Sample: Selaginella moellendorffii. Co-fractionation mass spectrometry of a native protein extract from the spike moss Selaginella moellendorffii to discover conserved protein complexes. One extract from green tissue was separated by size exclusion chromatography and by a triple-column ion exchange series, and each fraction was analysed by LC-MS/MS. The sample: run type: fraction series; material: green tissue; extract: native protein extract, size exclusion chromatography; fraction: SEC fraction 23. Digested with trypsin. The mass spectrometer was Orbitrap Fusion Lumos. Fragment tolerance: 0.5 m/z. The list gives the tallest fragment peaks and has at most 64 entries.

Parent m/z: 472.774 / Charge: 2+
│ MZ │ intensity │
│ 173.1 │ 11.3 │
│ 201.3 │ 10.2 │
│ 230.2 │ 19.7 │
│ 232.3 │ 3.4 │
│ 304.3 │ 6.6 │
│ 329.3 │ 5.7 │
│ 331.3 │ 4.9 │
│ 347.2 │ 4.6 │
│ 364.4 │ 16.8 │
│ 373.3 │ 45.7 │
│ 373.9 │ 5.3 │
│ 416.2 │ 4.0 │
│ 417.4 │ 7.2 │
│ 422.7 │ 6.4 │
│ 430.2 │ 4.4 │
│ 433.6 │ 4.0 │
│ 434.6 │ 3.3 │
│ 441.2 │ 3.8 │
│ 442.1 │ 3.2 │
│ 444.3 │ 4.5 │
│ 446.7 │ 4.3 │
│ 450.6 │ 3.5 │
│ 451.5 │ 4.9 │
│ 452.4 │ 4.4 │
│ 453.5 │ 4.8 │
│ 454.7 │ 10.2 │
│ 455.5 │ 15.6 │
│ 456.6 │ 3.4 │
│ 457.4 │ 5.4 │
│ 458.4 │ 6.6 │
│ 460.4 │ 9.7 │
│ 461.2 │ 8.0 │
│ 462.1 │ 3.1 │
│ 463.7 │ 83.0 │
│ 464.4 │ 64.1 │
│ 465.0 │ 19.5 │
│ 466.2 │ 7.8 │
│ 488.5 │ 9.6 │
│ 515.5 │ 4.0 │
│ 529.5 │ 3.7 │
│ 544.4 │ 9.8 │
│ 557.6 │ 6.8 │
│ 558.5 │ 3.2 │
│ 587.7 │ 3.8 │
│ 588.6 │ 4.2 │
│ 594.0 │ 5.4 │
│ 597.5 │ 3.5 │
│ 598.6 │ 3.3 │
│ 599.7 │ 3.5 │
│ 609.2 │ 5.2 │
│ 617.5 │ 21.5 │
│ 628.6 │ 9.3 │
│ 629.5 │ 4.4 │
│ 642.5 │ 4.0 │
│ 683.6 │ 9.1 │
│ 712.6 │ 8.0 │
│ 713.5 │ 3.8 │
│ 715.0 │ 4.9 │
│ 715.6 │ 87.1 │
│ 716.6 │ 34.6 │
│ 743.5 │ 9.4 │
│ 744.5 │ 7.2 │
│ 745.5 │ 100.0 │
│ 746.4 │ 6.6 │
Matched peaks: y7 = 715.6, prec-H2O++ = 463.7, y7 isotope = 716.6, b2 = 230.2, y4 = 460.4, y6 = 628.6, y5 = 557.6, y3-H2O = 329.3, y3 = 347.2, y6 isotope = 629.5, y5 isotope = 558.5
Suggested sequence: TQSAPLTVK [98%]
Elemental formula: C41H73N11O14 | Monoisotopic mass: 943.5338 Da | Matched intensity: 33% | Bond coverage: 5 of 8 | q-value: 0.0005 | Order taken from the database: T1-Q2, T7-K9